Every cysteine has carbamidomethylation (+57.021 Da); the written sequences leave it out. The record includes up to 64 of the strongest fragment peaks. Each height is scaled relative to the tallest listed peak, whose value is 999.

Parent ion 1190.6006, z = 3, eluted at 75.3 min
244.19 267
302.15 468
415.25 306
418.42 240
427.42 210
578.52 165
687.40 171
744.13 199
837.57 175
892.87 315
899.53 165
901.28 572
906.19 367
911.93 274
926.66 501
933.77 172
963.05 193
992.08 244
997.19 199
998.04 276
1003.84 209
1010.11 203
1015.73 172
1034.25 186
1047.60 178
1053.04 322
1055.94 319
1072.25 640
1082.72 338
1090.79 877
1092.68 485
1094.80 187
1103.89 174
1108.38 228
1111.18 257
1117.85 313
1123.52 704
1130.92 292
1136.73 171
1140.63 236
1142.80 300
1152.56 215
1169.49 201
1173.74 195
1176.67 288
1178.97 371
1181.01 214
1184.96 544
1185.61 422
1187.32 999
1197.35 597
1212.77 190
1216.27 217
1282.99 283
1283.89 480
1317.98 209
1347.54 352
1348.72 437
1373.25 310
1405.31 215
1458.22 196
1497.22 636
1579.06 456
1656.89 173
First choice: SDVIYAIDEGDKTGIREIHFIGNQAYSESTLK, probability 0.90
PTMs: none | Elemental formula: C157H245N41O54 | Calculated monoisotopic mass: 3568.7686 Da | Precursor mass error: +3.2 ppm | Intensity explained: 21% | Protein match: Outer membrane protein assembly factor BamA (bamA, A0A2N9ASX0) | Position in protein: 174-205 | Observed mass: 3568.780 Da | Stretches of unproven order: S1-V3, Y5-D8, G10-I15, R16-F20, N23-K32
Interpreted peaks:
- b3, 302.15
- b4, 415.25
- y17^2, 997.19
- b20^2, 1130.92
- y10, 1140.63
- precursor-18^3, 1184.96
- b21^2, 1187.32
- y23^2, 1282.99
- y24^2, 1347.54
- b27^2 or y27^2, 1497.22

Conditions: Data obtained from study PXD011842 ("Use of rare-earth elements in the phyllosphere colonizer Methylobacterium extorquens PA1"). The specimen is from Methylorubrum extorquens PA1. Conditions of this sample: strain: PA1; material: bacterial cells. The proteins underwent trypsin digestion. Instrument: Orbitrap Fusion, HCD. Fragment masses are of low resolution, good to about 0.5 m/z.